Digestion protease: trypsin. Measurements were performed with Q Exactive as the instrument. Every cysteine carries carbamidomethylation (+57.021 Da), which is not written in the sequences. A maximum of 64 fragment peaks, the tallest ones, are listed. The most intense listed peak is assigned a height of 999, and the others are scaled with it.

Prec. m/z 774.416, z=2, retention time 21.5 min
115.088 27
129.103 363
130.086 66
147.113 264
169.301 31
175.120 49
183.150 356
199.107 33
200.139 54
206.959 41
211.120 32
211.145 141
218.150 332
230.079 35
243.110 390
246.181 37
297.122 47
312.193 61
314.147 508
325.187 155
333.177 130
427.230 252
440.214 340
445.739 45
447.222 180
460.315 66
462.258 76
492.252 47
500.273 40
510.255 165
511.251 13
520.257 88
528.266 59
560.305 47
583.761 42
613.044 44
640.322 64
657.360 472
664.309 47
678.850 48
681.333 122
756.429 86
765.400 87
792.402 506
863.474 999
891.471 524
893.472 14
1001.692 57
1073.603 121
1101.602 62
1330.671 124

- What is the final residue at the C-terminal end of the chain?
  Lysine [K].

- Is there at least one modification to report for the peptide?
  No, none to report.

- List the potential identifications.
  {"RAYESGKVPLNDAK": "almost certain"}

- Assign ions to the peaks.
  147.11 = y1 | 218.15 = y2 | 333.18 = y3 | 447.22 = y4 | 560.31 = y5 | 657.36 = y6 | 756.43 = y7 | 520.26 = b4 | 664.31 = b6 | 792.40 = b7 | 891.47 = b8 | 1101.60 = b10 | 1330.67 = b12 | 129.10 = y1-H2O | 130.09 = y1-NH3 | 200.14 = y2-H2O | 211.12 = b2-NH3 | 863.47 = a8 | 765.40 = prec-H2O 2+ | 325.19 = internal PLN | 440.21 = internal PLND | 511.25 = internal PLNDA

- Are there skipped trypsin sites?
  2 in total, after R1 and K7.

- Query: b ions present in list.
  b4, b6, b7, b8, b10 and b12.

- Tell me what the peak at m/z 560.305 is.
  m/z 560.305 is y5: the last 5 residues (LNDAK), charge 1+.